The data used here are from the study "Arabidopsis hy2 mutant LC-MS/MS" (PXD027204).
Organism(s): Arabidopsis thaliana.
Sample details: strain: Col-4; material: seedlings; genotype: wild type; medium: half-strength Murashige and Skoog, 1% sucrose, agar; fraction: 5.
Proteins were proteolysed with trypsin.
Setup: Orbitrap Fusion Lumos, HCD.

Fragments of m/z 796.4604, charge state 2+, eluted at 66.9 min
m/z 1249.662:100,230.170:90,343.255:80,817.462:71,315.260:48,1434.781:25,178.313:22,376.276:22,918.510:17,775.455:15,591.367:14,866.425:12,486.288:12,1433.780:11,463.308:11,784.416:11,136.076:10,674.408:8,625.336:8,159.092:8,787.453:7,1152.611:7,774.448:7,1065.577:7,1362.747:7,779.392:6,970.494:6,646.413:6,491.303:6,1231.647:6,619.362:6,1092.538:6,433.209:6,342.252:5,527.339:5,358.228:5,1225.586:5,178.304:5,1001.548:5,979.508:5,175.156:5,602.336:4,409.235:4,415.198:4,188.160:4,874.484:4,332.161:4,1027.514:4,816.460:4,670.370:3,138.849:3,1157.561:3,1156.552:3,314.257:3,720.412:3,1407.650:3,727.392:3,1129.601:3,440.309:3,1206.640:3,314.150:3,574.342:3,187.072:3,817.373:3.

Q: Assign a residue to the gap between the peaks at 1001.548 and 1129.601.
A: The residue matching the gap of 128.053 is glutamine (Q), residue mass 128.059.

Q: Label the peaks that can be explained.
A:
  376.276 y1 +K(tmt)
  463.308 y2 +S
  591.367 y3 +Q
  720.412 y4 +E
  817.462 y5 +P
  409.235 y5²⁺
  918.510 y6 +T
  1065.577 y7 +F
  1152.611 y8 +S
  1249.662 y9 +P
  625.336 y9²⁺
  343.255 b1 +(tmt)-L
  440.309 b2 +P
  527.339 b3 +S
  674.408 b4 +F
  775.455 b5 +T
  1001.548 b7 +PE
  1129.601 b8 +Q
  574.342 y3-NH3
  1231.647 y9-H2O
  315.260 a1
  646.413 a4
  787.453 p-H2O²⁺
  314.150 int. PSF-H2O
  332.161 int. PSF
  433.209 int. PSFT
  230.170 tag ion

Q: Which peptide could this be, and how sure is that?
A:
1. (tmt)-LPSFTPEQSK(tmt) (confidence 0.99)